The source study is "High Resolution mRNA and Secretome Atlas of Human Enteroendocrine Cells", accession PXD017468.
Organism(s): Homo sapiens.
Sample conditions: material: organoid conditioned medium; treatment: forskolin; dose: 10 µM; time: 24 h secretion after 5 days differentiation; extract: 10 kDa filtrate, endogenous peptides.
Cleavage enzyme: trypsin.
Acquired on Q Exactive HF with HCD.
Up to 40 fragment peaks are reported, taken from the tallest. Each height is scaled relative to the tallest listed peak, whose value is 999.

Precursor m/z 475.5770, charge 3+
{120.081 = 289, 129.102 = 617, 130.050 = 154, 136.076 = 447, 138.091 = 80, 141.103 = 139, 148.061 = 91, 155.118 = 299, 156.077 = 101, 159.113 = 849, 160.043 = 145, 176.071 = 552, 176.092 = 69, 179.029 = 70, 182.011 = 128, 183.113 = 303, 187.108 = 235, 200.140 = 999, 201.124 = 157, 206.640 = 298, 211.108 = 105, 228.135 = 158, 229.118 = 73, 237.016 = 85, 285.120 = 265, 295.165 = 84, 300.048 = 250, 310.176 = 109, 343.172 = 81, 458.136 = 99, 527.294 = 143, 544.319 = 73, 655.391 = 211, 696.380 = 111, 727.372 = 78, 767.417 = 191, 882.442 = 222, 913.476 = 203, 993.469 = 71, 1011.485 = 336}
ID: NLSVEDAARLAHE (near certain, 99%)
Chemical formula: C59H97N19O22
Monoisotopic mass: 1423.7056 Da
Error: +2.5 ppm
Share of listed intensity explained: 30%
Bonds covered: 7 of 12
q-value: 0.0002
Protein match: Catalase (CAT, P00432)
Location: 244-256
Neutral mass: 1423.709 Da
Peptide ends: one end was not made by the enzyme
Stretches of unproven order: N1-L2, S3-V4, A8-A11
Fragment ions: a(2)+ at 200.140, y(9)+ at 1011.485, y(2)+ at 285.120, y(8)+ at 882.442, y(7)+ at 767.417, b(2)+ at 228.135, y(1)-H2O+ at 130.050, y(6)+ at 696.380, b(2)-NH3+ at 211.108, y(1)+ at 148.061, y(9)-H2O+ at 993.469